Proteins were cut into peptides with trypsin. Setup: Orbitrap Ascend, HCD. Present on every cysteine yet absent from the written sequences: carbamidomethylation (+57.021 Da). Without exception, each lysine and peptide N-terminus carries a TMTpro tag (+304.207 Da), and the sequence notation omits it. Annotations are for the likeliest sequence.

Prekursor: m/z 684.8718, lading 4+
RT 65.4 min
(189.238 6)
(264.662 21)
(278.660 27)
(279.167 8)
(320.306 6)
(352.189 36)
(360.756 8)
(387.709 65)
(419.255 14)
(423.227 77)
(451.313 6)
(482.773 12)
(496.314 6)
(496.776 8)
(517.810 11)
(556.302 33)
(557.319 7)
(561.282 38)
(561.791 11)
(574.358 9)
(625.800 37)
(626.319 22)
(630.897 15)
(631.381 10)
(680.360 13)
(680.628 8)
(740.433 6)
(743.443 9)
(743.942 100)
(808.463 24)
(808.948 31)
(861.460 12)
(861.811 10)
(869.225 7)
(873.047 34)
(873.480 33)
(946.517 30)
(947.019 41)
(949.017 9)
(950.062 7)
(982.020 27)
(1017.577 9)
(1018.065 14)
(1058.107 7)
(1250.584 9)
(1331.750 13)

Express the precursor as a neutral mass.
That works out to 2735.458 Da: (m/z − 1.00728) × 4.

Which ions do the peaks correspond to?
278.660 b3^2, 352.189 b4^2, 360.756 y3^2, 387.709 b5^2, 419.255 b2, 423.227 b6^2, 451.313 y1, 496.776 b7^2, 517.810 y6^2, 556.302 b3, 561.282 b8^2, 574.358 y7^2, 625.800 b9^2, 630.897 y8^2, 680.360 prec-18^4, 680.628 prec-17^4, 743.942 y10^2, 808.463 y11^2, 946.517 y13^2, 947.019 y13^2 iso1, 982.020 y14^2, 1017.577 y15^2, 1250.584 b9

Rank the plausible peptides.
GGHFAAFEEPELLAQDIRK 0.99

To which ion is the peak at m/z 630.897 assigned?
m/z 630.897 = y8^2; the last 8 residues (LLAQDIRK), charge 2+.

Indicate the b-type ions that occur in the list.
b2, b3, b4, b5, b6, b7, b8 and b9.

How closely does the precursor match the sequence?
That is an error of -11.4 ppm, since the calculated m/z is 684.8796.